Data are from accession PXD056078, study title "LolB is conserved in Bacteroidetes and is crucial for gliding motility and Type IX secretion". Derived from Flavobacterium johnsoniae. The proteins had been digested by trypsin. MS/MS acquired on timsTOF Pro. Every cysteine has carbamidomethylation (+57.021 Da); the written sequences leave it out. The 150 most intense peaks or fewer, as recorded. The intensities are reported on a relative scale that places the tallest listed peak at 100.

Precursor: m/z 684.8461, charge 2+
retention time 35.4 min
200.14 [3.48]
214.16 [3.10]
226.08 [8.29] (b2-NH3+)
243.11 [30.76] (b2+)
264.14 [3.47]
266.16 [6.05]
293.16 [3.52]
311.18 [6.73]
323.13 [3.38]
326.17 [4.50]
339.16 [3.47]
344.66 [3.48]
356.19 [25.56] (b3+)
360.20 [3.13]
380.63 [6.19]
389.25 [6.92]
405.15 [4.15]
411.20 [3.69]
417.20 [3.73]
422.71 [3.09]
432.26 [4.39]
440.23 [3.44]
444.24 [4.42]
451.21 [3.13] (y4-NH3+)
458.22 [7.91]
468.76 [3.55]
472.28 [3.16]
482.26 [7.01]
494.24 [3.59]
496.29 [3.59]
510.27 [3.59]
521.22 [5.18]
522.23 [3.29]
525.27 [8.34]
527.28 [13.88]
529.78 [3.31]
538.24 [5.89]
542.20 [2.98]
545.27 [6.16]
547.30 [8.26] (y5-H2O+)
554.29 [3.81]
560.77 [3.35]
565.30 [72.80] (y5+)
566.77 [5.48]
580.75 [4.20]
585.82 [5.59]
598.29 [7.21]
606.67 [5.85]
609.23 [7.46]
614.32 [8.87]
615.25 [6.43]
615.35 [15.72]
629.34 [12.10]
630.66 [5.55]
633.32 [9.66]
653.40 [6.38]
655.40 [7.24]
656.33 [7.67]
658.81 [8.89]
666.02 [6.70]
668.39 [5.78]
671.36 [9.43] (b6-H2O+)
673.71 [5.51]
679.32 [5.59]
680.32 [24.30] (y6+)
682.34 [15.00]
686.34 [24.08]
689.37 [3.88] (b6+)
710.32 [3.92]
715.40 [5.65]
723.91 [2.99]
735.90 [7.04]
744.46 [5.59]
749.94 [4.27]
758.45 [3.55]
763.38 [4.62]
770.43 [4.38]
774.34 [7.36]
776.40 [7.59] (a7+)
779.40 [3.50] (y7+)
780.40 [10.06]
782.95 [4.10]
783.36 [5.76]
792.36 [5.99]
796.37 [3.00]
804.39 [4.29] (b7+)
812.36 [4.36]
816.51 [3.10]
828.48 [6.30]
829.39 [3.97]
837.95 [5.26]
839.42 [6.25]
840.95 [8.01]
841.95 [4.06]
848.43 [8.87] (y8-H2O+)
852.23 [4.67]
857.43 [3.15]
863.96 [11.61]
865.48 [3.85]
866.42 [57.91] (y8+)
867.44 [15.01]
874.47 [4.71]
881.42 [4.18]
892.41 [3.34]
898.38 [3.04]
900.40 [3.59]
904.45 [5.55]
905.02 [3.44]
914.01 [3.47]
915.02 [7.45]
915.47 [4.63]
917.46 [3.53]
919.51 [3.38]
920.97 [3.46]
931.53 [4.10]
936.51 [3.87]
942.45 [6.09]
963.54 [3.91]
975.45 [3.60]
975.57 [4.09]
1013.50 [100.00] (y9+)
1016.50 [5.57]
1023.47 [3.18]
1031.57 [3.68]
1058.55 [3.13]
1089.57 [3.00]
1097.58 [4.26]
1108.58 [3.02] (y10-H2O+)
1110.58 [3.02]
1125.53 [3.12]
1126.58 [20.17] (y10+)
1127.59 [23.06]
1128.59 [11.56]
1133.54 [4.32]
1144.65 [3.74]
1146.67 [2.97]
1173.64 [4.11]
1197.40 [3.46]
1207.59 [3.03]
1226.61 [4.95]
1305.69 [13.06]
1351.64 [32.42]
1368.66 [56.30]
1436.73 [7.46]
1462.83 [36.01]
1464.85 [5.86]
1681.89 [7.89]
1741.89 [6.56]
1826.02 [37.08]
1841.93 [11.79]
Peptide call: NQIFSVDPYTGK (very likely)
Molecular formula: C62H93N15O20; Calculated monoisotopic mass: 1367.6721 Da; Explained intensity: 30%; Cleavages seen: 6 of 11; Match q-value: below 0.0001
Another precursor seems to contribute: NLVYTPNAHTVVIELGKGK/3 at m/z 685.05, with y4+ 389.25, y7+ 744.46, y14+ 1462.83, y17+ 1826.02